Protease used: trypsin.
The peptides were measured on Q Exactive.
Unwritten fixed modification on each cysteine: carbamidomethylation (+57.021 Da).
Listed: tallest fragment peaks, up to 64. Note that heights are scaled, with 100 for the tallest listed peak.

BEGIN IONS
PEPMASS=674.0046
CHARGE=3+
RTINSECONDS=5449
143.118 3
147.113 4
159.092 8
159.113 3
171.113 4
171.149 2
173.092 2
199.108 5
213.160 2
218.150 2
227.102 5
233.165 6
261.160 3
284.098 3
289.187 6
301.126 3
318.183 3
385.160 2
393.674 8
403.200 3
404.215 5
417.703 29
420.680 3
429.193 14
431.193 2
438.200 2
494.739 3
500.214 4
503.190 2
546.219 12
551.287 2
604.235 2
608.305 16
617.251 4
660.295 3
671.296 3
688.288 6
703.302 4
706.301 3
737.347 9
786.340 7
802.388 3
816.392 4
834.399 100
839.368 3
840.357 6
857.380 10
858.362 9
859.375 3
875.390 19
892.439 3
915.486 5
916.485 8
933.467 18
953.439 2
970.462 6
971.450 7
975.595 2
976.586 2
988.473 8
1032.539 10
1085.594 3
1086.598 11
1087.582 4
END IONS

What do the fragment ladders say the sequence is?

For precursor m/z 674.0046 and charge 3+: neutral mass 2018.992 Da.

From the C-terminus, the y series, with water plus one proton (19.018) as its origin:
y1 147.113: +128.095 = K
y2 218.150: +71.037 = A
y3 289.187: +71.037 = A
y4 404.215: +115.028 = D
y5 551.287: +147.072 = F
y6 608.305: +57.018 = G
y7 737.347: +129.042 = E
y8 834.399: +97.052 = P
y9 933.467: +99.068 = V
y10 1032.539: +99.072 = V
Remainder from the last y ion to MH+: 987.46 = a gap, left open

The b ions, taken from the N-terminus, build up from a proton (1.007):
b2 301.126: +300.119 = possibly H + Y, or N + W (order not shown)
b4 503.190: +202.064 = possibly A + M, or D + S (order not shown)
b5 604.235: +101.045 = T
b6 703.302: +99.067 = V
b8 875.390: +172.088 = possibly A + T (order not shown)
b9 988.473: +113.083 = L/I

Putting the steps together: <300.119><202.064>TV<172.088>LVVPEGFDAAK. This is not a full sequence. Each L may be isoleucine.

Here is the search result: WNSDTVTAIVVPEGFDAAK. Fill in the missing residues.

The gap of 300.119 is WN, calculated 300.122.
The gap of 202.064 is SD, calculated 202.059.
The gap of 172.088 is TA, calculated 172.085.
The whole peptide comes to 2018.995 Da, against 2018.992 measured.

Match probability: 99%
Peak labels: 147.113 -> y1; 218.150 -> y2; 289.187 -> y3; 404.215 -> y4; 551.287 -> y5; 608.305 -> y6; 737.347 -> y7; 834.399 -> y8; 417.703 -> y8++; 933.467 -> y9; 1032.539 -> y10; 301.126 -> b2; 503.190 -> b4; 604.235 -> b5; 703.302 -> b6; 875.390 -> b8; 988.473 -> b9; 816.392 -> y8-H2O; 786.340 -> b7-H2O; 857.380 -> b8-H2O; 858.362 -> b8-NH3; 970.462 -> b9-H2O; 971.450 -> b9-NH3; 173.092 -> internal-TA; 199.108 -> internal-PE-CO; 213.160 -> internal-IV; 227.102 -> internal-PE; 431.193 -> internal-PEGF; 546.219 -> internal-PEGFD; 159.092 -> imm. W